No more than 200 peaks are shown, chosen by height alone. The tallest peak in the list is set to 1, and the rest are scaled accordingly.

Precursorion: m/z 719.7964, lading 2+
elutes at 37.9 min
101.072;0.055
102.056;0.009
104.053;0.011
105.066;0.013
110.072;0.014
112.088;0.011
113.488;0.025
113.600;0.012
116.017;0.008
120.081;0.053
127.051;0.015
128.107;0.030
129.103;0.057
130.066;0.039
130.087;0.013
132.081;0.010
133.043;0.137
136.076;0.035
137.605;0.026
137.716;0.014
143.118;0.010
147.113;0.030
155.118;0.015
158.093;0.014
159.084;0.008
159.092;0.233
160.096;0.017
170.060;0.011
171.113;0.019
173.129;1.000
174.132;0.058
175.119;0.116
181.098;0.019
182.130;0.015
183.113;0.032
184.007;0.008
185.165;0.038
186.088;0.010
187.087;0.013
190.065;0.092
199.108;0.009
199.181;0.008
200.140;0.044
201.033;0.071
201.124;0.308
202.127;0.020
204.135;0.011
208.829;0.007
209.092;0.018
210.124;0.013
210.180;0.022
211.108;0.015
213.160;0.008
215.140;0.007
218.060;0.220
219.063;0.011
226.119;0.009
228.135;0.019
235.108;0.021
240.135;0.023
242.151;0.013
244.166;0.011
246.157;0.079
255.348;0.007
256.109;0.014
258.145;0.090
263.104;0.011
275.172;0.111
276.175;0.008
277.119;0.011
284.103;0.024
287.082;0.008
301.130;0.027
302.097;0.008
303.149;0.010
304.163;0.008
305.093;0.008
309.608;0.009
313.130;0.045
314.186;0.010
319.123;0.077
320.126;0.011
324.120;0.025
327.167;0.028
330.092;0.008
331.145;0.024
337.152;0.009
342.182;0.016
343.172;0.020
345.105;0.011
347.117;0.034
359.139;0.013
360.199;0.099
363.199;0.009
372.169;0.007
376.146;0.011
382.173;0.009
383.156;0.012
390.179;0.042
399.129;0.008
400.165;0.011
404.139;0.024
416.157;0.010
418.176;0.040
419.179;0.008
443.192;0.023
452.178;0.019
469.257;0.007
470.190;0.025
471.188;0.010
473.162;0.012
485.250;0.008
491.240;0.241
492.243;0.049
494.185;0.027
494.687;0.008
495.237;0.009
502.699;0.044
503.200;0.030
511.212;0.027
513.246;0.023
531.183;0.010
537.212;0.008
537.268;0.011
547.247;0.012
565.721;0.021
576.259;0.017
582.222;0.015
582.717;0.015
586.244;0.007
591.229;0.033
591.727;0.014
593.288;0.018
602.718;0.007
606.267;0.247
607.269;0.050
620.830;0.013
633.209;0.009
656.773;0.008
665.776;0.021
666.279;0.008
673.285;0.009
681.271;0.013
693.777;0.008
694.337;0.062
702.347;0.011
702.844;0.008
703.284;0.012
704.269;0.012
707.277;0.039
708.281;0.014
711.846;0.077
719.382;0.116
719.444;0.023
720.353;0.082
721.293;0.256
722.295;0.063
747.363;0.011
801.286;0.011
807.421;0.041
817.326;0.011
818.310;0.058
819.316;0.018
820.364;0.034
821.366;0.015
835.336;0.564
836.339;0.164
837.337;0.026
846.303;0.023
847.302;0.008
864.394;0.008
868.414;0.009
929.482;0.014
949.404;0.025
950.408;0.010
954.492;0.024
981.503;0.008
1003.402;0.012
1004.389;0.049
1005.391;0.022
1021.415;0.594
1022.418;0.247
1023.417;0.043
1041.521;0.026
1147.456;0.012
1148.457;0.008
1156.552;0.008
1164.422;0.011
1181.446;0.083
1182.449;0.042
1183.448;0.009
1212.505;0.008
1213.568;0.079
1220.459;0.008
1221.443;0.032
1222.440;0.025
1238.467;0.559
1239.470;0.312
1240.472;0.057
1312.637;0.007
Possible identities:
1. SIGC[Carbamidomethyl]WNDDMNAR: 99%
Molecular formula: C57H87N19O21S2 | Mass error: +1.2 ppm | Intensity explained: 70% | Bond coverage: 9 of 11 | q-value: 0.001 | Source protein: Collagen alpha-1(XII) chain-like isoform X1 (LOC116294037, A0A6P8HM18)
Annotation: 104.053: immonium M | 112.088: immonium R-NH3 | 133.043: immonium C(cam) | 143.118: internal-IG-CO | 158.093: y1-NH3 | 159.092: immonium W | 160.096: immonium W 13C | 171.113: internal-IG | 173.129: a2 | 174.132: a2 13C | 175.119: y1 | 183.113: b2-H2O | 186.088: internal-NA | 190.065: internal-GC[Carbamidomethyl]-CO | 201.124: b2 | 202.127: b2 13C | 218.060: internal-GC[Carbamidomethyl] | 219.063: internal-GC[Carbamidomethyl] 13C | 240.135: b3-H2O | 246.157: y2 | 258.145: b3 | 301.130: internal-WN | 319.123: internal-C[Carbamidomethyl]W-CO | 320.126: internal-C[Carbamidomethyl]W-CO 13C | 331.145: internal-IGC[Carbamidomethyl] | 343.172: y3-NH3 | 345.105: internal-NDD | 347.117: internal-C[Carbamidomethyl]W | 360.199: y3 | 390.179: a4 | 400.165: b4-H2O | 404.139: internal-GC[Carbamidomethyl]W | 416.157: internal-WND | 418.176: b4 | 419.179: b4 13C | 491.240: y4 | 492.243: y4 13C | 502.699: y8-NH3(2+) | 503.200: y8-NH3(2+) 13C | 511.212: y8(2+) | 531.183: internal-WNDD | 582.222: y9-H2O(2+) | 582.717: y9-NH3(2+) | 586.244: b5-H2O | 591.229: y9(2+) | 591.727: y9(2+) 13C | 606.267: y5 | 607.269: y5 13C | 703.284: y6-H2O | 704.269: y6-NH3 | 817.326: y7-H2O | 818.310: y7-NH3 | 819.316: y7-NH3 13C | 835.336: y7 | 836.339: y7 13C | 837.337: y7 13C2 | 1003.402: y8-H2O | 1004.389: y8-NH3 | 1005.391: y8-NH3 13C | 1021.415: y8 | 1022.418: y8 13C | 1023.417: y8 13C2 | 1164.422: y9-NH3 | 1181.446: y9 | 1182.449: y9 13C | 1183.448: y9 13C2 | 1220.459: y10-H2O | 1221.443: y10-NH3 | 1222.440: y10-NH3 13C | 1238.467: y10 | 1239.470: y10 13C | 1240.472: y10 13C2

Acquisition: The origin of the sample is Actinia fragacea. Conditions of this sample: extract: SDT buffer protein extract, trypsin digest. The digestion used trypsin. Instrument and fragmentation method: Q Exactive HF, HCD.